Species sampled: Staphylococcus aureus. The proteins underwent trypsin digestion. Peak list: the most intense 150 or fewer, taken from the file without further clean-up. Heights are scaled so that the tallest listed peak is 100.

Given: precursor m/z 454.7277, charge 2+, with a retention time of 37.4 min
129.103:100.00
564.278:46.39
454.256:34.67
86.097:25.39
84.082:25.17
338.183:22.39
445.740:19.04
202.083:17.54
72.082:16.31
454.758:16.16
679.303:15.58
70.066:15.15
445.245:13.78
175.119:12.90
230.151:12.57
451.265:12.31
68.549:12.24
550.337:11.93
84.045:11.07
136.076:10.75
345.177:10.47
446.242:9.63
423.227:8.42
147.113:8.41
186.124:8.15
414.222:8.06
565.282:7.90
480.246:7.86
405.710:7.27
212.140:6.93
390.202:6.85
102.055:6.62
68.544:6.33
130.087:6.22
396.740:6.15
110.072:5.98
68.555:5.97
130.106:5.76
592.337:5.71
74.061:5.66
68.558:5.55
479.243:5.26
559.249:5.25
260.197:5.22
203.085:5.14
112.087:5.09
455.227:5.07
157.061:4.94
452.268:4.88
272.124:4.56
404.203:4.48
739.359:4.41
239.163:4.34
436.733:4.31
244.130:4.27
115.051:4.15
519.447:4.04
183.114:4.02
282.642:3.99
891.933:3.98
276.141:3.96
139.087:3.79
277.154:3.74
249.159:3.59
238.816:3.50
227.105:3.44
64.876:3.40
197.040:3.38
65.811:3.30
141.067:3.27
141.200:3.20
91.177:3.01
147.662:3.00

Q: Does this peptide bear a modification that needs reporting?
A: None.

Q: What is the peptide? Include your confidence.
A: TKDPEYR (strong)

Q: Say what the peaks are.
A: 564.278 y4, 84.082 immonium K-NH3, 338.183 y2, 679.303 y5, 70.066 immonium P, 175.119 y1, 230.151 b2, 84.045 immonium E-H2O, 136.076 immonium Y, 345.177 b3, 565.282 y4 iso1, 212.140 b2-H2O, 102.055 immonium E, 74.061 a1, 112.087 immonium R-NH3, 404.203 y6++, 282.642 y4++

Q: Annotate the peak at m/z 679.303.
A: m/z 679.303 is y5: the last 5 residues (DPEYR), charge 1+.